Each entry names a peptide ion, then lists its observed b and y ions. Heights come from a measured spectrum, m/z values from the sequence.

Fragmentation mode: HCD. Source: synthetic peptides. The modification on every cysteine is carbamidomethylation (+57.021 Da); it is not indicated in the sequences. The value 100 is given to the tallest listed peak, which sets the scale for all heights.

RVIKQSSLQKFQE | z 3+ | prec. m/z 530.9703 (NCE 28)
148.060, 52 = y1
256.177, 10 = b2
276.119, 24 = y2
313.211, 48 = b5^2
356.727, 43 = b6^2
369.261, 81 = b3
396.716, 10 = y6^2
400.243, 19 = b7^2
423.187, 14 = y3
456.785, 29 = b8^2
497.356, 100 = b4
520.814, 100 = b9^2
547.777, 10 = y9^2
551.282, 43 = y4
584.862, 57 = b10^2
625.414, 19 = b5
658.396, 71 = b11^2
679.341, 52 = y5
712.446, 5 = b6
722.425, 57 = b12^2
792.425, 29 = y6
879.457, 24 = y7
966.489, 33 = y8

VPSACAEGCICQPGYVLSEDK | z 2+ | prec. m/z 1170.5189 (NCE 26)
147.113, 2 = y1
197.128, 4 = b2
262.140, 6 = y2
284.160, 3 = b3
355.198, 3 = b4
391.182, 5 = y3
478.214, 30 = y4
515.228, 6 = b5
586.265, 11 = b6
591.298, 27 = y5
690.367, 21 = y6
715.308, 20 = b7
772.329, 6 = b8
932.360, 9 = b9
1007.504, 100 = y9
1045.444, 18 = b10
1120.985, 52 = y20^2
1135.563, 16 = y10
1205.475, 11 = b11
1295.594, 37 = y11
1333.533, 38 = b12
1408.678, 14 = y12
1568.708, 9 = y13
1625.730, 31 = y14
1650.671, 5 = b15
1749.739, 6 = b16
1754.772, 14 = y15
1825.810, 14 = y16
1862.823, 4 = b17

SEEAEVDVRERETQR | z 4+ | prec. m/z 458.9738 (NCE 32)
175.119, 10 = y1
217.082, 26 = b2
303.178, 2 = y2
345.188, 4 = y5^2
358.532, 61 = y8^3
396.874, 4 = y9^3
404.225, 2 = y3
409.709, 4 = y6^2
429.897, 14 = y10^3
472.911, 16 = y11^3
496.590, 56 = y12^3
533.268, 2 = y4
537.294, 11 = y8^2
539.604, 100 = y13^3
582.619, 12 = y14^3
594.808, 4 = y9^2
644.342, 4 = y10^2
708.863, 3 = y11^2
744.382, 3 = y12^2

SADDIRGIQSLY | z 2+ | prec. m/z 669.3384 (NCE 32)
159.076, 32 = b2
182.081, 58 = y1
274.103, 10 = b3
295.165, 21 = y2
358.172, 2 = b7^2
382.197, 2 = y3
389.130, 12 = b4
414.714, 4 = b8^2
478.743, 10 = b9^2
502.214, 2 = b5
510.256, 2 = y4
522.259, 11 = b10^2
658.315, 15 = b6
715.337, 9 = b7
828.421, 52 = b8
836.462, 11 = y7
949.547, 10 = y8
956.480, 59 = b9
1043.512, 100 = b10
1064.573, 7 = y9
1156.596, 26 = b11
1179.600, 16 = y10

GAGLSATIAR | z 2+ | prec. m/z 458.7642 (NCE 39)
129.066, 22 = b2
175.119, 27 = y1
186.087, 26 = b3
246.156, 8 = y2
359.240, 6 = y3
460.288, 21 = y4
531.325, 26 = y5
618.357, 100 = y6
731.441, 6 = y7
788.462, 20 = y8